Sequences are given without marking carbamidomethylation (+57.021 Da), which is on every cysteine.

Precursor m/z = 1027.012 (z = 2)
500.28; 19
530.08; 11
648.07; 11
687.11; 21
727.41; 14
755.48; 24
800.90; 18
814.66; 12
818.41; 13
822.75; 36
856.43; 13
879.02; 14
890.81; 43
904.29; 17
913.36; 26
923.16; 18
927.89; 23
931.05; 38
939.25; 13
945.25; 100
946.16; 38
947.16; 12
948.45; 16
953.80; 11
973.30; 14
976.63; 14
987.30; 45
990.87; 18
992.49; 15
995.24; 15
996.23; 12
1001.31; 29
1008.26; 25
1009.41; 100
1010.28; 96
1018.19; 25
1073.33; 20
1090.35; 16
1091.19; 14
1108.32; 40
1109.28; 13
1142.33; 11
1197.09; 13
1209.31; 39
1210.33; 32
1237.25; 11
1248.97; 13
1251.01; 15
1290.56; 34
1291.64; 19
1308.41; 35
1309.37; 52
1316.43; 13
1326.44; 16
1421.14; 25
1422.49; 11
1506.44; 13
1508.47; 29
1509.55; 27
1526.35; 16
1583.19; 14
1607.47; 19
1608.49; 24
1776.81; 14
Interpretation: QM[+15.9949]GIVSLVTYPVSDGDDIK
Est. probability: 90%
PTMs: oxidation on M2
Monoisotopic mass: 2052.0085 Da
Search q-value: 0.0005
Neutral mass: 2052.009 Da
Annotated peaks:
945.25 y9
1108.32 y10
1209.31 y11
1308.41 y12
1508.47 y14
1607.47 y15
1506.44 b14
530.08 y5-NH3
1090.35 b10-H2O
946.16 y9 13C
1109.28 y10 13C
1210.33 y11 13C
1509.55 y14 13C
1608.49 y15 13C

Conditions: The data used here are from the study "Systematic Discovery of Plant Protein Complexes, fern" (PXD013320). Sampled organism(s): Ceratopteris richardii. Peptides were generated by digestion with trypsin. Mass spectrometer: Orbitrap Fusion. Fragments were measured at unit resolution, so match them within 0.5 m/z.